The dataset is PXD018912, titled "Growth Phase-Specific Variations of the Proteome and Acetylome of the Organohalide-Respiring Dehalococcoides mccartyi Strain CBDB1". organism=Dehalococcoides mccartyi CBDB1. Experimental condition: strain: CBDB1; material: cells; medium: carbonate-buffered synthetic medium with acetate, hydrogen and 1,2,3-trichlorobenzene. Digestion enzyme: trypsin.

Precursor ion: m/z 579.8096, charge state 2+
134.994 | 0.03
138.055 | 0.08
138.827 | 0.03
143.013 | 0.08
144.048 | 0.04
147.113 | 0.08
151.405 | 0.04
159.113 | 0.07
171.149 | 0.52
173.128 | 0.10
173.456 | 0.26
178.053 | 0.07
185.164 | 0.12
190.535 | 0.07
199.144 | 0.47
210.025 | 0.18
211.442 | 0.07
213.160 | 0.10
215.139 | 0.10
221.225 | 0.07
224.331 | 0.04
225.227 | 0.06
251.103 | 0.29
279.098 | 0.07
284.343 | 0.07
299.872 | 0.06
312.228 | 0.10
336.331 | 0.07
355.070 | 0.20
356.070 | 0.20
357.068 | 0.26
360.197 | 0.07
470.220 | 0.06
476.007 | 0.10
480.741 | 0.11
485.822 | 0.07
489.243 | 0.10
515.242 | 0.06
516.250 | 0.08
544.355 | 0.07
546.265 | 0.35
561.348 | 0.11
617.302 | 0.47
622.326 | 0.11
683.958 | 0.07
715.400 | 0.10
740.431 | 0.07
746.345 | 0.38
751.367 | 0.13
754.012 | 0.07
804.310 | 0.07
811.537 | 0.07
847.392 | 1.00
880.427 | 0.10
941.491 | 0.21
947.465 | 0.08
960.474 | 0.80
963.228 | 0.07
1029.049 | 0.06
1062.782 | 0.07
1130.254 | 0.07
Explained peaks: 847.392 y8, 960.474 y9, 171.149 a2, 199.144 b2, 617.302 y6, 746.345 y7, 546.265 y5, 185.164 VI-CO internal, 480.741 y9++, 213.160 VI internal, 215.139 IT internal, 489.243 y4, 312.228 b3, 360.197 y3
Leading candidate: VVITEAGENAR
Assignment confidence: high
Elemental formula: C48H83N15O18 | Monoisotopic mass: 1157.6041 Da | Intensity explained: 51% | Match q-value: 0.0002